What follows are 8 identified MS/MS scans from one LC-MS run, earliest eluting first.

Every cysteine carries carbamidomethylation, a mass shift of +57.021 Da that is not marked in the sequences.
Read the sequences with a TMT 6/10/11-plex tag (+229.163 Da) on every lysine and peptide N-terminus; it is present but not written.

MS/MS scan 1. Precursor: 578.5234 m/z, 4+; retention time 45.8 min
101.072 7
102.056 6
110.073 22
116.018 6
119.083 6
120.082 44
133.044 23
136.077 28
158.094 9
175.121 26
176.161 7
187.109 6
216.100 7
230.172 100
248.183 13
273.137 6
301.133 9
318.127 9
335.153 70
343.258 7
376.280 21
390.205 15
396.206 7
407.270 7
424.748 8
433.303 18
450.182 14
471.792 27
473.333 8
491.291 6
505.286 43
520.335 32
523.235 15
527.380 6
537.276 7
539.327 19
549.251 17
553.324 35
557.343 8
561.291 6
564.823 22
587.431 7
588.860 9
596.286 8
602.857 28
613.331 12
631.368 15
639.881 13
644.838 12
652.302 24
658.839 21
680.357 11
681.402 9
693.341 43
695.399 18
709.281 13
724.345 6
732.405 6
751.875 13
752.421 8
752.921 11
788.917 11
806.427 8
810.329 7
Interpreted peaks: 175.121 (y1), 335.153 (y2), 450.182 (y3), 549.251 (y4), 709.281 (y5), 810.329 (y6), 390.205 (b1), 537.276 (b2), 652.302 (b3), 505.286 (b4++), 658.839 (b6++), 158.094 (y1-NH3), 318.127 (y2-NH3), 120.082 (imm(F)), 133.044 (imm(C(cam))), 230.172 (whole tag)
Peptide matches:
#1 CFDKFCANTCVDCR, probability 99%
Theoretical neutral mass: 2310.0419 Da
Intensity explained: 41%
From protein: Four and a half LIM domains protein 1 (Fhl1, P97447)
Order not fixed by the main ion series: F5-C6, A7-N8

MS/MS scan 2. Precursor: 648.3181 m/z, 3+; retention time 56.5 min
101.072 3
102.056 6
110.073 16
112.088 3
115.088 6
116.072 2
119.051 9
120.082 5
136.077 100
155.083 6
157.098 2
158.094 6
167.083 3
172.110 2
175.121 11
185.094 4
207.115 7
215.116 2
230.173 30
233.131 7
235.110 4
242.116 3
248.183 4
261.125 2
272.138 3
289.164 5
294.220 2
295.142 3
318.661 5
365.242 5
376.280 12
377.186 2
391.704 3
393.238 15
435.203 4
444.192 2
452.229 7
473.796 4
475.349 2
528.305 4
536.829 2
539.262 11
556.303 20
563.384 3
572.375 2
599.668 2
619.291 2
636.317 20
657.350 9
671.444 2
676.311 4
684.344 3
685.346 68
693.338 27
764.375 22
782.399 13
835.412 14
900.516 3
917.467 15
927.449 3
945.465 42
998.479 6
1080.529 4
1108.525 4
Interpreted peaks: 175.121 (y1), 289.164 (y3), 452.229 (y4), 539.262 (y5), 636.317 (y6), 318.661 (y6++), 693.338 (y7), 764.375 (y8), 835.412 (y9), 998.479 (y10), 393.238 (b1), 556.303 (b2), 685.346 (b3), 782.399 (b4), 945.465 (b5), 1108.525 (b6), 158.094 (y1-NH3), 215.116 (y2-NH3), 272.138 (y3-NH3), 435.203 (y4-NH3), 619.291 (y6-NH3), 676.311 (y7-NH3), 927.449 (b5-H2O), 365.242 (a1), 528.305 (a2), 657.350 (a3), 917.467 (a5), 1080.529 (a6), 155.083 (internal-GP), 157.098 (internal-PS-CO), 167.083 (internal-PS-H2O), 185.094 (internal-PS), 207.115 (internal-YA-CO), 233.131 (internal-PY-CO), 235.110 (internal-YA), 242.116 (internal-GPS), 261.125 (internal-PY), 102.056 (imm(E)), 112.088 (imm(R-NH3)), 136.077 (imm(Y)), 230.173 (whole tag)
Peptide matches:
#1 YYEPYYAAGPSYGGR, probability 99%
Theoretical neutral mass: 1941.9100 Da
Intensity explained: 85%
From protein: Lipoma-preferred partner homolog (Lpp, Q8BFW7)
Order not fixed by the main ion series: none

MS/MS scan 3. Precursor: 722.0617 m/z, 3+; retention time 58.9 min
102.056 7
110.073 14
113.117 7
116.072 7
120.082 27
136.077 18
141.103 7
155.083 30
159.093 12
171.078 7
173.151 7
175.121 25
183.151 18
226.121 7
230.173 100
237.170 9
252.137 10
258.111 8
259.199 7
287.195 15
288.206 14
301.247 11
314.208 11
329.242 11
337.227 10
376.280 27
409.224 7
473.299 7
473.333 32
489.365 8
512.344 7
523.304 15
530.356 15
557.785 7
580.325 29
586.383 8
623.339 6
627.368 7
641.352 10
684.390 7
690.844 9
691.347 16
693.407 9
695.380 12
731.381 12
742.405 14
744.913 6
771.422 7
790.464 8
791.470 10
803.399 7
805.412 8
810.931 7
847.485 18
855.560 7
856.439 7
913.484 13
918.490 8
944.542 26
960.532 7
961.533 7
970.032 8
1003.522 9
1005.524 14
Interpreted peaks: 376.280 (y1), 473.333 (y2), 237.170 (y2++), 329.242 (b1), 805.412 (b7), 918.490 (b8), 301.247 (a1), 102.056 (imm(E)), 230.173 (whole tag)
Peptide matches:
#1 VGMGSGSICITQEAAPK, probability 90%
Theoretical neutral mass: 2163.1434 Da
Intensity explained: 26%
From protein: IMP dehydrogenase (Impdh2, A0A0A6YY72)
Order not fixed by the main ion series: G2-S7, C9-A15

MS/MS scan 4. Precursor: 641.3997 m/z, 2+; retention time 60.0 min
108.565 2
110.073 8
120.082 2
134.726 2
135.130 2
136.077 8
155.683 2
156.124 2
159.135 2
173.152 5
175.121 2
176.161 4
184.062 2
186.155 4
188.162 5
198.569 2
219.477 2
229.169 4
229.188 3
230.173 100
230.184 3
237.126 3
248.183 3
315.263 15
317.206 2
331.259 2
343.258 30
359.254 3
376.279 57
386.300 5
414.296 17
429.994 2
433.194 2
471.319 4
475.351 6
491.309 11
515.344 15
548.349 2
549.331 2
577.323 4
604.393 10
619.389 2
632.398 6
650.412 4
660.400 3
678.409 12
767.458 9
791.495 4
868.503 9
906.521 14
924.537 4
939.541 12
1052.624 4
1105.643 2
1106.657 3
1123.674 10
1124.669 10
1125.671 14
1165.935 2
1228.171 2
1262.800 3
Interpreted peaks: 376.279 (y1), 491.309 (y2), 604.393 (y3), 767.458 (y4), 868.503 (y5), 939.541 (y6), 343.258 (b1), 414.296 (b2), 515.344 (b3), 678.409 (b4), 791.495 (b5), 906.521 (b6), 359.254 (y1-NH3), 660.400 (b4-H2O), 315.263 (a1), 386.300 (a2), 650.412 (a4), 632.398 (prec-H2O++), 136.077 (imm(Y)), 230.173 (whole tag)
Peptide matches:
#1 LATYLDK, probability 99%
Theoretical neutral mass: 1280.7746 Da
Intensity explained: 70%
Order not fixed by the main ion series: none

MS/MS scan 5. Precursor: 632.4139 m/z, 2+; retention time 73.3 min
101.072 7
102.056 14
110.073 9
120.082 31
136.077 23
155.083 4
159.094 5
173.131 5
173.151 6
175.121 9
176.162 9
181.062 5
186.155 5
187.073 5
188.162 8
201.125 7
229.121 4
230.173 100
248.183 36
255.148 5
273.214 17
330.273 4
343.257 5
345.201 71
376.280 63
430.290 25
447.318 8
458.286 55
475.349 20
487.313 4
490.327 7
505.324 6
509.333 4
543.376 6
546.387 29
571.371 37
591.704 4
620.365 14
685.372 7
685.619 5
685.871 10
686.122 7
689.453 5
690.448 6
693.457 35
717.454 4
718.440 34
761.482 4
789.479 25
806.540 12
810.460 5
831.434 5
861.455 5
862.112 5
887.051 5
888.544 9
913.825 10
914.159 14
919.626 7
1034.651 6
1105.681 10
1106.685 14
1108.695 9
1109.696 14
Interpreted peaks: 376.280 (y1), 475.349 (y2), 546.387 (y3), 693.457 (y4), 806.540 (y5), 919.626 (y6), 345.201 (b1), 458.286 (b2), 571.371 (b3), 718.440 (b4), 789.479 (b5), 888.544 (b6), 430.290 (a2), 543.376 (a3), 690.448 (a4), 761.482 (a5), 120.082 (imm(F)), 230.173 (whole tag)
Peptide matches:
#1 DIIFAVK, probability 99%
Theoretical neutral mass: 1262.8004 Da
Intensity explained: 60%
From protein: Pyruvate dehydrogenase E1 component subunit beta, mitochondrial (Pdhb, Q9D051)
Order not fixed by the main ion series: none

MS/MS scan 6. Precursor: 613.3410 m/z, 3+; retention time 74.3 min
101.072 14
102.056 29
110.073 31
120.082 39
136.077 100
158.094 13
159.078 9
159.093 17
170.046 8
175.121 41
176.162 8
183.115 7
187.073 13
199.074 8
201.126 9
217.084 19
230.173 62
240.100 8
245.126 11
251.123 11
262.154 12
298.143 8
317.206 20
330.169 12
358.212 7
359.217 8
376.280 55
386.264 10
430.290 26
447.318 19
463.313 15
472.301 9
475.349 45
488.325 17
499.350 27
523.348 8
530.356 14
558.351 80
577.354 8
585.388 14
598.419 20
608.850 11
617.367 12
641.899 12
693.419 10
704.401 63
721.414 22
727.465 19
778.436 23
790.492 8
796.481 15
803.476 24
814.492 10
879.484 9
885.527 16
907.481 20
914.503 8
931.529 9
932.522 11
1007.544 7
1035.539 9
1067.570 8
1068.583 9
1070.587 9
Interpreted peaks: 175.121 (y1), 262.154 (y2), 488.325 (y4), 617.367 (y5), 704.401 (y6), 803.476 (y7), 931.529 (y8), 317.206 (b1), 430.290 (b2), 558.351 (b3), 721.414 (b4), 778.436 (b5), 907.481 (b6), 1035.539 (b7), 158.094 (y1-NH3), 245.126 (y2-NH3), 358.212 (y3-NH3), 914.503 (y8-NH3), 530.356 (a3), 693.419 (a4), 879.484 (a6), 1007.544 (a7), 159.078 (internal-GE-CO), 183.115 (internal-LS-H2O), 187.073 (internal-GE), 199.074 (internal-SE-H2O), 201.126 (internal-LS), 217.084 (internal-SE), 330.169 (internal-SEI), 101.072 (imm(Q)), 102.056 (imm(E)), 136.077 (imm(Y)), 230.173 (whole tag)
Peptide matches:
#1 SLQYGEQVSEILSR, probability 99%
Theoretical neutral mass: 1836.9784 Da
Intensity explained: 60%
From protein: DnaJ heat shock protein family (Hsp40) member C13 (Dnajc13, D4AFX7)
Order not fixed by the main ion series: none
Likely also present: GVIVESAYSDIVK (3+, m/z 613.37): 376.280 (y1), 386.264 (b2), 475.349 (y2), 499.350 (b3), 598.419 (b4), 727.465 (b5), 790.492 (y5), 814.492 (b6)

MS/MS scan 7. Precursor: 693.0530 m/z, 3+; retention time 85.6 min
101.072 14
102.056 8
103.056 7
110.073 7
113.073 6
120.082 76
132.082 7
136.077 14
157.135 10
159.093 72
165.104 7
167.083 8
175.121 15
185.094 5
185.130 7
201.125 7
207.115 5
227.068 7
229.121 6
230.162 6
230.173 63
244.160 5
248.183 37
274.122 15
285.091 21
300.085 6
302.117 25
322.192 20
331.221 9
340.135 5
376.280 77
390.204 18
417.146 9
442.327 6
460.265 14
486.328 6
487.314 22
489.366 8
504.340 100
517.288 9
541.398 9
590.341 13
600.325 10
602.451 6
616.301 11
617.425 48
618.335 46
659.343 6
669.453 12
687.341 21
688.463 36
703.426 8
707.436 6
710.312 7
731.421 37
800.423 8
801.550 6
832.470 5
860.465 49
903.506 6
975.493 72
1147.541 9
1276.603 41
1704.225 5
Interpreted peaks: 376.280 (y1), 504.340 (y2), 617.425 (y3), 688.463 (y4), 801.550 (y5), 331.221 (b1), 460.265 (b2), 517.288 (b3), 618.335 (b4), 731.421 (b5), 860.465 (b6), 975.493 (b7), 1276.603 (b9), 486.328 (y2-H2O), 487.314 (y2-NH3), 244.160 (y2-NH3++), 600.325 (b4-H2O), 590.341 (a4), 703.426 (a5), 832.470 (a6), 157.135 (internal-LA-CO), 185.130 (internal-LA), 201.125 (internal-DL-CO), 229.121 (internal-DL), 274.122 (internal-DW-CO), 302.117 (internal-DW), 417.146 (internal-DWD), 101.072 (imm(Q)), 102.056 (imm(E)), 159.093 (imm(W)), 230.173 (whole tag)
Peptide matches:
#1 TEGTLEDWDLAIQK, probability 99%
Theoretical neutral mass: 2076.1145 Da
Intensity explained: 68%
From protein: Spliceosome associated factor 3, U4/U6 recycling protein (Sart3, Q9JLI8)
Order not fixed by the main ion series: W8-D9

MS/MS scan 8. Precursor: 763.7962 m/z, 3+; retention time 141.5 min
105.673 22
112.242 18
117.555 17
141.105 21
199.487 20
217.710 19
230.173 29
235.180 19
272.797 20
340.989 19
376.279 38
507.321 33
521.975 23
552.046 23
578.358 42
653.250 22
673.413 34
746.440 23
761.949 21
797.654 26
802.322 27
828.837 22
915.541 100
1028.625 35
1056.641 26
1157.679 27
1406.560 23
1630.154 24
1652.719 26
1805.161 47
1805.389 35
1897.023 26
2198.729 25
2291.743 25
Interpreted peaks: 376.279 (y1), 507.321 (y2), 578.358 (y3), 673.413 (b4), 915.541 (b6), 1028.625 (b7), 1157.679 (b8), 230.173 (whole tag)
Peptide matches:
#1 TLQTLEIELQSLLAMK, probability 90%
Theoretical neutral mass: 2288.3431 Da
Intensity explained: 35%
From protein: Keratin, type I cytoskeletal 27 (Krt27, Q9Z320)
Order not fixed by the main ion series: T1-T4, L5-E6, L9-L13

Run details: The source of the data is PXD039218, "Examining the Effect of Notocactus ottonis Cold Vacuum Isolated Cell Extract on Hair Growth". Skin proteins extracted, FASP trypsin digestion, TMT 10-plex labelling, basic pH reversed-phase stage-tip fractionation into 12 fractions, LC-MS/MS on Q Exactive. Sample details: organism: Mus musculus; material: skin; treatment: vehicle (propylene glycol, ethanol, water); time: 1 week; fraction: 4. The digesting enzyme was trypsin. Which instrument and fragmentation? Q Exactive and HCD.